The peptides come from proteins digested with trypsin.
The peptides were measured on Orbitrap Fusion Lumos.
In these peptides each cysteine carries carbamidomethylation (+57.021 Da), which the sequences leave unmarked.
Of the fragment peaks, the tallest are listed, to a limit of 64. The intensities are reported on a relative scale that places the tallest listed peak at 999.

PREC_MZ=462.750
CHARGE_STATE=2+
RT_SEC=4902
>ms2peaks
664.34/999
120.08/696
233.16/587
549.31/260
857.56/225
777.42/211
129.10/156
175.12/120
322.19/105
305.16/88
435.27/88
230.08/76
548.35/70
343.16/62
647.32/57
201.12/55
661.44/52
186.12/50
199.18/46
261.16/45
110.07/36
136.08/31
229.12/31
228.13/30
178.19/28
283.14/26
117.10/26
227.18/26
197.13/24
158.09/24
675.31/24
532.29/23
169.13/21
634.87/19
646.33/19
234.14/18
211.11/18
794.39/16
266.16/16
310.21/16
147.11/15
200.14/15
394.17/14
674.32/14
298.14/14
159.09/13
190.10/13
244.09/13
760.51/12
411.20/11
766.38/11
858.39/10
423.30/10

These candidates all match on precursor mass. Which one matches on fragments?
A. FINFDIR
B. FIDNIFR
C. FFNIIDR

Option B. Matching b and y ions: 4 for A, 7 for B and 2 for C.

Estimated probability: 0.99
What each peak is:
  664.34 y5
  120.08 immonium F
  233.16 a2
  549.31 y4
  777.42 y6
  175.12 y1
  322.19 y2
  305.16 y2-NH3
  435.27 y3
  230.08 internal-DN
  343.16 internal-IDN
  647.32 y5-NH3
  201.12 internal-ID-CO
  261.16 b2
  229.12 internal-ID
  228.13 internal-NI
  158.09 y1-NH3
  532.29 y4-NH3
  646.33 y5-H2O
  200.14 internal-NI-CO